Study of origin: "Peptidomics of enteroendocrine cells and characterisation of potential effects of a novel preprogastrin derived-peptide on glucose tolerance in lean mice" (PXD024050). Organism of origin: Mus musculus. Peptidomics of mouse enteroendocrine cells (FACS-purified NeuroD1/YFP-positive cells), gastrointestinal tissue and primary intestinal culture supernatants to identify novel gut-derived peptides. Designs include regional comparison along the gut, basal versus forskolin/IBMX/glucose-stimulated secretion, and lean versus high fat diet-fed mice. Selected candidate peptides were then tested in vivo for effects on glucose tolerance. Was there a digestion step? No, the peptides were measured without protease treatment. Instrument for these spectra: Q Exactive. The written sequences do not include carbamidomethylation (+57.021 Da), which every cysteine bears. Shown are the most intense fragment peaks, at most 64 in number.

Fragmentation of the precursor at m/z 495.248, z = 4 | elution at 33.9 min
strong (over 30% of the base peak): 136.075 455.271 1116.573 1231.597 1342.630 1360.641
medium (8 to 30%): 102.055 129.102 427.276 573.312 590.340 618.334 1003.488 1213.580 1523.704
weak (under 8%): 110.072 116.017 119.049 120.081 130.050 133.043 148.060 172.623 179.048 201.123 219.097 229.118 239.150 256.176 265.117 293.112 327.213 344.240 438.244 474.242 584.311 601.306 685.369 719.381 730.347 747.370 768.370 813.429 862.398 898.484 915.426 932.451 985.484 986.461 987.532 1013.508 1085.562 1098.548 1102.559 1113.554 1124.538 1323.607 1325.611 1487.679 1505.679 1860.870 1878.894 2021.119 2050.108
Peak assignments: 102.055 = imm E; 120.081 = b2-NH3²⁺; 130.050 = y1-H2O; 136.075 = imm Y; 148.060 = y1; 201.123 = int. DI-CO; 219.097 = y2; 229.118 = int. DI; 239.150 = b2-NH3; 256.176 = b2; 265.117 = int. YE-CO; 293.112 = int. YE; 327.213 = b3; 427.276 = a4; 438.244 = b4-NH3; 455.271 = b4; 590.340 = a5; 601.306 = b5-NH3; 618.334 = b5; 719.381 = a6; 730.347 = b6-NH3; 747.370 = b6; 862.398 = b7; 915.426 = y8-NH3; 932.451 = y8; 985.484 = y9-H2O; 986.461 = y9-NH3; 1003.488 = y9; 1116.573 = y10; 1213.580 = y11-H2O; 1231.597 = y11; 1342.630 = y12-H2O; 1360.641 = y12; 1523.704 = y13; 1878.894 = y16
Possible sequences: {"VRAQYEDIANRSRAEAE": "99%"}
Molecular formula: C81H132N28O30 | Calculated mass: 1976.9664 Da | Bond coverage: 11 of 16 | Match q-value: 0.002 | Protein: Keratin, type II cytoskeletal 8 (Krt8, P11679) | Protein positions: 269-285 | Precursor neutral mass: 1976.963 Da